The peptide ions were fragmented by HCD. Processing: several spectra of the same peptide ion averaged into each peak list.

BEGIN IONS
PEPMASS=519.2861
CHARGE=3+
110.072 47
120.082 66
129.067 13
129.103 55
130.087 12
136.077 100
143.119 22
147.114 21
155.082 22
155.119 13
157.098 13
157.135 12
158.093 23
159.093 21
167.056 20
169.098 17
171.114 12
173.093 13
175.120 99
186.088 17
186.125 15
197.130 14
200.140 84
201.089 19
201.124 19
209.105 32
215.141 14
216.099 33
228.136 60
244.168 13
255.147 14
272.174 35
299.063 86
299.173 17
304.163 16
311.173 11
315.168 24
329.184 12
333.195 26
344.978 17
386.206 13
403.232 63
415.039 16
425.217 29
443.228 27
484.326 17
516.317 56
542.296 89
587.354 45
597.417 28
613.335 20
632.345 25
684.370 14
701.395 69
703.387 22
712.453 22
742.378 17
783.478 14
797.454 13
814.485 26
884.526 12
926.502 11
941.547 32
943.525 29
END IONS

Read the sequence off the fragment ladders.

With a charge of 3+, the precursor at m/z 519.2861 amounts to 1554.836 Da as a neutral molecule.

y fragments, read from the C-terminus, starting with one water and one proton (19.018):
y1 175.120: +156.102 = R
y2 304.163: +129.043 = E
y3 403.232: +99.069 = V
y4 516.317: +113.085 = L/I
y5 587.354: +71.037 = A
y6 701.395: +114.041 = N
y7 814.485: +113.090 = L/I
y8 943.525: +129.040 = E
Final y -> MH+: 612.32 = residues left unassigned

b ladder (N-terminus first), start = proton (1.007):
b ion 129.067: +128.060 = a gap that fits Q, or A + G (order open)
b ion 228.136: +99.069 = V
b ion 329.184: +101.048 = T
b ion 443.228: +114.044 = N
b ion 542.296: +99.068 = V
b ion 613.335: +71.039 = A
b ion 742.378: +129.043 = E

Reading, N- to C-terminus: [128.060 Da]VTNVAELNALVER (unresolved stretches are given as masses). L is written for L/I.

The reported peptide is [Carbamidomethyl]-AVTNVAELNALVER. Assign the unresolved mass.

- [Carbamidomethyl]-A: calculated 128.059, observed 128.060
Peptide mass: 1554.837 Da (calculated).

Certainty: 99%
Fragment ions:
  175.120 y1
  304.163 y2
  403.232 y3
  516.317 y4
  587.354 y5
  701.395 y6
  814.485 y7
  943.525 y8
  129.067 b1
  228.136 b2
  329.184 b3
  443.228 b4
  542.296 b5
  613.335 b6
  742.378 b7
  158.093 y1-NH3
  386.206 y3-NH3
  684.370 y6-NH3
  797.454 y7-NH3
  926.502 y8-NH3
  311.173 b3-H2O
  425.217 b4-H2O
  200.140 a2
  143.119 int. VA-CO
  171.114 int. VA
  173.093 int. AE-CO
  186.088 int. NA
  201.089 int. AE
  201.124 int. VT
  216.099 int. TN
  299.173 int. LNA
  315.168 int. VTN